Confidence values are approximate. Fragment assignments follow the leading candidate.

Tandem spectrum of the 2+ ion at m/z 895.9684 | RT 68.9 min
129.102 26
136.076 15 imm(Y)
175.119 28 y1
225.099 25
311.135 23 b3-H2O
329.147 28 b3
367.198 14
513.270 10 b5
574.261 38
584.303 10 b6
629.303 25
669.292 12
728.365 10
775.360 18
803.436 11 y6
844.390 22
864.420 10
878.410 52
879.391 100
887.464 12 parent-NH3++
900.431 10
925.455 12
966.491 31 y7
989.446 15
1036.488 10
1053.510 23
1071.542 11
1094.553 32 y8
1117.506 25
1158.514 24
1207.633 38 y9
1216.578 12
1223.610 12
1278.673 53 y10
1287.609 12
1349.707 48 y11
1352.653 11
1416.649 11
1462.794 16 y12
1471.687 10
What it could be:
- EAQLAALQYEEEKIR (very high, 99%)
Monoisotopic mass: 1789.9210 Da | Matched intensity: 39% | Protein's organism: Homo sapiens | Precursor neutral mass: 1789.922 Da | Stretches of unproven order: E1-Q3, E10-I14

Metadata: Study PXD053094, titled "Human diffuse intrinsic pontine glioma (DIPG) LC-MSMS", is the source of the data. The sample analysed here came from Homo sapiens. Experimental condition: material: anti-Flag immunoprecipitate from whole-cell lysate; extract: Flag affinity pull-down, SDS-PAGE gel bands. Digestion was done with trypsin. The spectra come from Q Exactive HF, and fragmentation was by HCD.